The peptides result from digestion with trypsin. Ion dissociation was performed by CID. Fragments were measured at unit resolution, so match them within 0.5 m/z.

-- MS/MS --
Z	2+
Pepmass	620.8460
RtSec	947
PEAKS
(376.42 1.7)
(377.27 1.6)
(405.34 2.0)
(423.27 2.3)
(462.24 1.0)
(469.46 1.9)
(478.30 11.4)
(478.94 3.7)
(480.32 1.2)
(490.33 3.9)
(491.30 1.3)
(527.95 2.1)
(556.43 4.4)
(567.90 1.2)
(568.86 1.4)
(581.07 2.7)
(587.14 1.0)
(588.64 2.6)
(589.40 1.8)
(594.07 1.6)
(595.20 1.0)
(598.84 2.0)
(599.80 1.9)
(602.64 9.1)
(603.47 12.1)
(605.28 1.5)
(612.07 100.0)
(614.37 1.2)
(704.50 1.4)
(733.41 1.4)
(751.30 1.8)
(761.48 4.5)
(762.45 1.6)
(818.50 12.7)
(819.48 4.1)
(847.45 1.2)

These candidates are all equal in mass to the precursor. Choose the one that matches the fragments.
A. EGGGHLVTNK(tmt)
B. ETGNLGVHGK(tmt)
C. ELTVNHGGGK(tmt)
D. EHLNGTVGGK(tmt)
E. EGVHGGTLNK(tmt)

Best fit: E
The matched b and y ions number 5 for A, 2 for B, 4 for C, 5 for D and 12 for E.

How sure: 0.99
Assigned peaks:
mz,ion
490.33,y(2)
603.47,y(3)
761.48,y(5)
818.50,y(6)
478.30,y(7)²⁺
527.95,y(8)²⁺
556.43,y(9)²⁺
423.27,b(4)
405.34,b(4)-H2O
612.07,precursor-H2O²⁺
491.30,y(2) 13C
762.45,y(5) 13C
819.48,y(6) 13C